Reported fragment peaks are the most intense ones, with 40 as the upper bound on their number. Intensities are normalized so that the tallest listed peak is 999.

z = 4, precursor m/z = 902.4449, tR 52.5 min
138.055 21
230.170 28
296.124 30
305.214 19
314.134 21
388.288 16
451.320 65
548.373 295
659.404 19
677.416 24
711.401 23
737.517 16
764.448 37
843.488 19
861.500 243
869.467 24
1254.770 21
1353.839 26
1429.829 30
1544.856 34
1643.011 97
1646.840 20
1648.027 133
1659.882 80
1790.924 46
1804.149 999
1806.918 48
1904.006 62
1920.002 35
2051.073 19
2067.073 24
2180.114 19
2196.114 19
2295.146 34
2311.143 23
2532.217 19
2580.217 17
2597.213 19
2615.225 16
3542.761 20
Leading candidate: YK[TMTpro]DSAQK[TMTpro]DDM[Oxidation]IFEDC[Carbamidomethyl]GSMPSEPK[TMTpro] 0.80; alternatively YK[TMTpro]DSAQK[TMTpro]DDMIFEDC[Carbamidomethyl]GSM[Oxidation]PSEPK[TMTpro] 0.15
Taxon: Rattus norvegicus
Observed mass: 3605.750 Da
Annotation (first sequence): 451.320 = y1 +K[TMTpro], 548.373 = y2 +P, 677.416 = y3 +E, 764.448 = y4 +S, 861.500 = y5 +P, 711.401 = b3 +YK[TMTpro]D, 869.467 = b5 +SA, 1429.829 = b7 +QK[TMTpro], 1544.856 = b8 +D, 1659.882 = b9 +D, 1806.918 = b10 +M[Oxidation], 1920.002 = b11 +I, 2067.073 = b12 +F, 2196.114 = b13 +E, 2311.143 = b14 +D, 2615.225 = b17 +C[Carbamidomethyl]GS, 659.404 = y3-H2O, 843.488 = y5-H2O, 2597.213 = b17-H2O, 296.124 = int. PSE-H2O, 314.134 = int. PSE, 305.214 = tag ion

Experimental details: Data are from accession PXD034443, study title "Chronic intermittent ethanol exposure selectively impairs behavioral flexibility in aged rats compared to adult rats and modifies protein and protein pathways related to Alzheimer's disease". The sample is from Rattus norvegicus. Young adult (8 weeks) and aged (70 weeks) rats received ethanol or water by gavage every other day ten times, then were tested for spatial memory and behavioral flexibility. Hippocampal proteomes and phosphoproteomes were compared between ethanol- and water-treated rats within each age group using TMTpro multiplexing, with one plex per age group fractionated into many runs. Recorded for this sample: material: hippocampus; time: young adult (8 weeks old at start); tmt mix: ethanol gavage and water gavage rats; fraction: 17. The protease here was trypsin. For these measurements the instrument was Q Exactive HF.